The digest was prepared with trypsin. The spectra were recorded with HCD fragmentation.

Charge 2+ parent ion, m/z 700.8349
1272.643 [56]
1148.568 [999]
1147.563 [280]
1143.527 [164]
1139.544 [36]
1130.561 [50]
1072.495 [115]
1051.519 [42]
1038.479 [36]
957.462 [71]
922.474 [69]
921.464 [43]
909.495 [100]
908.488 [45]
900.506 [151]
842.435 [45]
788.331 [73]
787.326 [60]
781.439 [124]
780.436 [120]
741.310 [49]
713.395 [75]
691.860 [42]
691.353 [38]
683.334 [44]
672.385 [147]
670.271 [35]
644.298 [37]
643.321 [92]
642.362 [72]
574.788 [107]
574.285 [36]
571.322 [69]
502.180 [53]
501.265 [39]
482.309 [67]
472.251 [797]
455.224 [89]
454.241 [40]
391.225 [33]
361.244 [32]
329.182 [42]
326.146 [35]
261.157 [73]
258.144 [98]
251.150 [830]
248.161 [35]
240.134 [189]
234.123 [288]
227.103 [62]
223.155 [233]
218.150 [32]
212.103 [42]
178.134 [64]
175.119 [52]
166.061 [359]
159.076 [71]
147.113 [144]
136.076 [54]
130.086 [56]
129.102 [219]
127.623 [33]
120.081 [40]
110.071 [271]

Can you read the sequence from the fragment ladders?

With m/z 700.8349 and charge 2+, the precursor has a neutral mass of 1399.655 Da.

y ladder, starting at 19.018 for water plus a proton, read from the C-terminus:
y1 147.113: +128.095 = K
y2 261.157: +114.044 = N
y4 472.251: +211.094 = a gap that could be N + P
y5 571.322: +99.071 = V
y6 642.362: +71.040 = A
y7 713.395: +71.033 = A
y8 842.435: +129.040 = E
y9 957.462: +115.027 = D
y10 1072.495: +115.033 = D
y11 1143.527: +71.032 = A
Step from the final y ion to the whole peptide (MH+): 257.14 = a gap that could be A + W, or E + K, or R + T

Stepping through the b ions from the N-terminus, beginning from a proton (1.007):
b2 159.076: +158.069 = a gap that could be A + S, or G + T
b3 258.144: +99.068 = V
b4 329.182: +71.038 = A

Combined: [gap 158.069]VADDEAAV[gap 211.094]NK. These steps give only the mass of each gap.

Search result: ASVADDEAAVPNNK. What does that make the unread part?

- AS: calculated 158.069, observed 158.069
- PN: calculated 211.096, observed 211.094
The whole peptide comes to 1399.658 Da, against 1399.655 measured.

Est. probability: 99%
Assignments:
472.25: y4
129.10: y1-H2O
240.13: b3-H2O
1143.53: y11
147.11: y1
1072.50: y10
258.14: b3
455.22: y4-NH3
713.40: y7
261.16: y2
642.36: y6
159.08: b2
957.46: y9
571.32: y5
130.09: y1-NH3
741.31: b8-H2O
842.44: y8
329.18: b4
454.24: y4-H2O
670.27: b7-H2O
326.15: internal PNN